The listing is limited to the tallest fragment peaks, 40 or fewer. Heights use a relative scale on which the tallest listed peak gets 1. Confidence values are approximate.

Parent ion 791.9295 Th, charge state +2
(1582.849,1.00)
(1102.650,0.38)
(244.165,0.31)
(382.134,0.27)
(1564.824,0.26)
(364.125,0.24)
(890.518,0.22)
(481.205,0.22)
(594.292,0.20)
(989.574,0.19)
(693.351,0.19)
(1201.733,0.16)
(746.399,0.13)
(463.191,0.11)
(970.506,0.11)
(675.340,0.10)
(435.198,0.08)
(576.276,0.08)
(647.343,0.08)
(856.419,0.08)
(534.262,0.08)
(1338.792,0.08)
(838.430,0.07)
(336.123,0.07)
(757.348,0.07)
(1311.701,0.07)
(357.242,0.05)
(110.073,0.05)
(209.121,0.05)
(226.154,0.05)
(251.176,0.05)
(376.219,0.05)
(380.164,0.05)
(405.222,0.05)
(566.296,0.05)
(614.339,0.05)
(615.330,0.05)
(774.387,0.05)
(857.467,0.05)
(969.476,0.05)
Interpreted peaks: 244.165 [y2 +PK]; 357.242 [y3 +L]; 614.339 [y5 +QE]; 989.574 [y8 +VYI]; 1102.650 [y9 +L]; 1201.733 [y10 +V]; 1338.792 [y11 +H]; 382.134 [b3 +EDH]; 481.205 [b4 +V]; 594.292 [b5 +L]; 693.351 [b6 +V]; 856.419 [b7 +Y]; 226.154 [y2-H2O]; 364.125 [b3-H2O]; 463.191 [b4-H2O]; 576.276 [b5-H2O]; 675.340 [b6-H2O]; 566.296 [a5]; 1582.849 [parent]; 110.073 [H immonium]
Sequences that fit:
1. EDHVLVYIQELPK - firm, 99%
Calculated mass: 1581.8403 Da | Precursor error: +2.6 ppm | Explained intensity: 70% | Measured neutral mass: 1581.844 Da | Stretches of unproven order: E1-D2, Q9-E10, P12-K13

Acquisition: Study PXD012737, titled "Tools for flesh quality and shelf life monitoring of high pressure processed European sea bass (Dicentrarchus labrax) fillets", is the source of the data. Species: Dicentrarchus labrax. Recorded for this sample: run type: pooled QC. The peptides result from digestion with trypsin. MS/MS acquired on TripleTOF 5600.